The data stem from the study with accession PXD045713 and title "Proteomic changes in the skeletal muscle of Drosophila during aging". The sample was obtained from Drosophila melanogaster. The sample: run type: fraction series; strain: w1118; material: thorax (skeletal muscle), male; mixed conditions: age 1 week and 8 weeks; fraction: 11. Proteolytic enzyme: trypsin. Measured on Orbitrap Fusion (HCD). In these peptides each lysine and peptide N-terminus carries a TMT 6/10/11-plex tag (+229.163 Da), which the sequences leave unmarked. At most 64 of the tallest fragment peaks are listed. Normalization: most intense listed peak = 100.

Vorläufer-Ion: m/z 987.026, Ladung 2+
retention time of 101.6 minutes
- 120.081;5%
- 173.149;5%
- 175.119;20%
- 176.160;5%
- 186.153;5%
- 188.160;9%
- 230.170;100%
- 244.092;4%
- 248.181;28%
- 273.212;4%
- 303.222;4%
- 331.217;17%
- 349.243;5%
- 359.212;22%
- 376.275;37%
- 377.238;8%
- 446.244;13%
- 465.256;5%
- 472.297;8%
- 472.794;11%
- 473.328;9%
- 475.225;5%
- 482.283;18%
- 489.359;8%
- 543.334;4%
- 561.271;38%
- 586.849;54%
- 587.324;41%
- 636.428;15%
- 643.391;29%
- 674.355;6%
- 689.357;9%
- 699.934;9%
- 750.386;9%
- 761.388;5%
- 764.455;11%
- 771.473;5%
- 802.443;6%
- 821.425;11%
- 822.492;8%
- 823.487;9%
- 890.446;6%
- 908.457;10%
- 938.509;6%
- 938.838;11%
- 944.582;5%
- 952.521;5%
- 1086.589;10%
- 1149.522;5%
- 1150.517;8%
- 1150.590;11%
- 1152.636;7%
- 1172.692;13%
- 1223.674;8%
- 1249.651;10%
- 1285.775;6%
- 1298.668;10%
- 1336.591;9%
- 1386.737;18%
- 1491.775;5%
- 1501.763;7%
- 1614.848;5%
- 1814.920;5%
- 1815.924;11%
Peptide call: ELDYASLEVLEHAVR
Reliability: strong
PTMs: only the fixed ones; Intensity explained: 42%; Cleavages seen: 11 of 14; Order not shown by the fragments: L10-E11, H12-V14
Assigned peaks:
- 120.081;5% "?"
- 173.149;5% "?"
- 175.119;20% "y1"
- 176.160;5% "?"
- 186.153;5% "?"
- 188.160;9% "?"
- 230.170;100% "tag ion"
- 244.092;4% "?"
- 248.181;28% "?"
- 273.212;4% "?"
- 303.222;4% "?"
- 331.217;17% "a1"
- 349.243;5% "?"
- 359.212;22% "b1"
- 376.275;37% "?"
- 377.238;8% "?"
- 446.244;13% "?"
- 465.256;5% "y4-NH3"
- 472.297;8% "b2"
- 472.794;11% "?"
- 473.328;9% "?"
- 475.225;5% "?"
- 482.283;18% "y4"
- 489.359;8% "?"
- 543.334;4% "?"
- 561.271;38% "?"
- 586.849;54% "?"
- 587.324;41% "b3"
- 636.428;15% "?"
- 643.391;29% "?"
- 674.355;6% "?"
- 689.357;9% "?"
- 699.934;9% "?"
- 750.386;9% "b4"
- 761.388;5% "?"
- 764.455;11% "?"
- 771.473;5% "?"
- 802.443;6% "?"
- 821.425;11% "b5"
- 822.492;8% "?"
- 823.487;9% "?"
- 890.446;6% "b6-H2O"
- 908.457;10% "b6"
- 938.509;6% "?"
- 938.838;11% "?"
- 944.582;5% "?"
- 952.521;5% "y8"
- 1086.589;10% "?"
- 1149.522;5% "?"
- 1150.517;8% "?"
- 1150.590;11% "b8"
- 1152.636;7% "y10"
- 1172.692;13% "?"
- 1223.674;8% "y11"
- 1249.651;10% "b9"
- 1285.775;6% "?"
- 1298.668;10% "?"
- 1336.591;9% "?"
- 1386.737;18% "y12"
- 1491.775;5% "b11"
- 1501.763;7% "y13"
- 1614.848;5% "y14"
- 1814.920;5% "?"
- 1815.924;11% "?"
Likely interfering peptide: TDDISSWDADFLK (2+, m/z 986.01): 376.275 [y1]; 446.244 [b2]; 489.359 [y2]; 561.271 [b3]; 636.428 [y3]; 674.355 [b4]; 761.388 [b5]; 822.492 [y5]; 1149.522 [b8]